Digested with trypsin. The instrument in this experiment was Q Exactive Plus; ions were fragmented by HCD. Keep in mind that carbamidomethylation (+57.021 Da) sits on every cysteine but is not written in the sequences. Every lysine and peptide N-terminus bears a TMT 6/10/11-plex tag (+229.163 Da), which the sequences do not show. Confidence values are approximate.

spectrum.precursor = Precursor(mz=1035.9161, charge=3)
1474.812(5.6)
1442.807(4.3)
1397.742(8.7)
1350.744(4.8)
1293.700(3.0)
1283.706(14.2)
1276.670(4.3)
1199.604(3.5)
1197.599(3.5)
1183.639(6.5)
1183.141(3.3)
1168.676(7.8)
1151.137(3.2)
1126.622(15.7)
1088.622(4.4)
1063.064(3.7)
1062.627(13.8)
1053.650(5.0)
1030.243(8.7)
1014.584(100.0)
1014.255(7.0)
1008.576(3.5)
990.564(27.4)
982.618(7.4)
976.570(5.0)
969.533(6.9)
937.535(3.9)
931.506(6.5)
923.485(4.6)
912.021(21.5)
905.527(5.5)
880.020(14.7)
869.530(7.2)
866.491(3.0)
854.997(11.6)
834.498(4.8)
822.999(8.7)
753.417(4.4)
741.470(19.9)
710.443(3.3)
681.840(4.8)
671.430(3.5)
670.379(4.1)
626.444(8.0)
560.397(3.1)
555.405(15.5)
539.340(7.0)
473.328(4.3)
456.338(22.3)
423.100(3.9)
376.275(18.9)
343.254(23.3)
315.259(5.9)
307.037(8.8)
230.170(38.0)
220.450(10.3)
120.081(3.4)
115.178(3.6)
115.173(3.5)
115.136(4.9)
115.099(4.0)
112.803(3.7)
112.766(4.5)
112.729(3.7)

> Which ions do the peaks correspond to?
1014.584 -> p-CH4SO+++; 230.170 -> tag ion; 990.564 -> b14++; 343.254 -> b1; 456.338 -> b2; 912.021 -> y11++; 741.470 -> b5; 376.275 -> y1; 1126.622 -> y7; 555.405 -> b3; 880.020 -> y11-CH4SO++; 1283.706 -> b10; 1062.627 -> y7-CH4SO; 854.997 -> y10++; 822.999 -> y10-CH4SO++; 1397.742 -> b11; 1030.243 -> p-NH3+++; 626.444 -> b4; 1168.676 -> b9; 982.618 -> b7; 869.530 -> b6; 539.340 -> y2; 969.533 -> y12++; 1183.639 -> y16++ isotope; 315.259 -> a1; 1053.650 -> b8; 753.417 -> y4-CH4SO; 1088.622 -> b16++; 670.379 -> y3; 937.535 -> y12-CH4SO++; 1183.141 -> y16++; 1151.137 -> y16-CH4SO++

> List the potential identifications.
LIVADQIADDNPQKPVLM[+15.9949]MYK
Certainty: very strong, 98%

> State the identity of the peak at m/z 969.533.
m/z 969.533 is identified as y12++, representing the last 12 residues (DNPQKPVLMMYK), charge 2+.

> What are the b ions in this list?
b1, b2, b3, b4, b5, b6, b7, b8, b9, b10, b11, b14 and b16.

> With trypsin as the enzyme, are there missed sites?
It has none.